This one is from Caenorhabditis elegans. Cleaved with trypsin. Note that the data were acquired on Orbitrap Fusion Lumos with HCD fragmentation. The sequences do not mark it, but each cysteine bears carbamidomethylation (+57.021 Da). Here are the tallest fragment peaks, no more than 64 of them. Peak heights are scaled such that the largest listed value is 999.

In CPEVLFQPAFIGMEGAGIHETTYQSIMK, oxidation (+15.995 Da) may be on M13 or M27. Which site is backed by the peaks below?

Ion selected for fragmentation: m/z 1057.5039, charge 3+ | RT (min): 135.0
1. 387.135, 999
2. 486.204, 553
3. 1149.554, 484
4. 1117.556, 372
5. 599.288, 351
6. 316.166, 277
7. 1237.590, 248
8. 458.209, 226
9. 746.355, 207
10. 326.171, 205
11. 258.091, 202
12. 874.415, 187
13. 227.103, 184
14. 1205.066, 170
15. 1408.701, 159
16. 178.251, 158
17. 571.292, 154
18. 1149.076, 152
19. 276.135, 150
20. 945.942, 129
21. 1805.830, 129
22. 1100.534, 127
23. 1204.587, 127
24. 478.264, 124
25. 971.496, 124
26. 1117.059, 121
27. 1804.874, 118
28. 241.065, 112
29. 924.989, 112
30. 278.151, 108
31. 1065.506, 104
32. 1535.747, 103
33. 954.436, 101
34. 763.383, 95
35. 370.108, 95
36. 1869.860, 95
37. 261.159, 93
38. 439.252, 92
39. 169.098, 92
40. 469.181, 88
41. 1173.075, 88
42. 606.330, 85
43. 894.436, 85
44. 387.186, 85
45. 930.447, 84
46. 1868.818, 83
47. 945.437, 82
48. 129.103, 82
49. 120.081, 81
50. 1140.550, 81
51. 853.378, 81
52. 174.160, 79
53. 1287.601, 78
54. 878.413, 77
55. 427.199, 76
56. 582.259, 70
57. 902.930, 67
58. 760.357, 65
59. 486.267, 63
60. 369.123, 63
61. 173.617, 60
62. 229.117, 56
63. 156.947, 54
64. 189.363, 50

y2 at 278.151, y8 at 971.496 and y10 at 1237.590 will fit M13 but will not fit M27. M13 carries the modification: CPEVLFQPAFIGM[+15.9949]EGAGIHETTYQSIMK.

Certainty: almost certain
Peak annotations: 278.151 y2 | 606.330 y5 | 971.496 y8 | 1100.534 y9 | 1237.590 y10 | 1535.747 y14 | 258.091 b2 | 387.135 b3 | 486.204 b4 | 599.288 b5 | 746.355 b6 | 874.415 b7 | 129.103 y1-H2O | 1140.550 y21-NH3 2+ | 369.123 b3-H2O | 954.436 b8-NH3 | 458.209 a4 | 571.292 a5 | 169.098 internal PA | 227.103 internal PE | 229.117 internal EV | 261.159 internal LF | 276.135 internal FQ | 316.166 internal PAF | 326.171 internal PEV | 120.081 imm(F)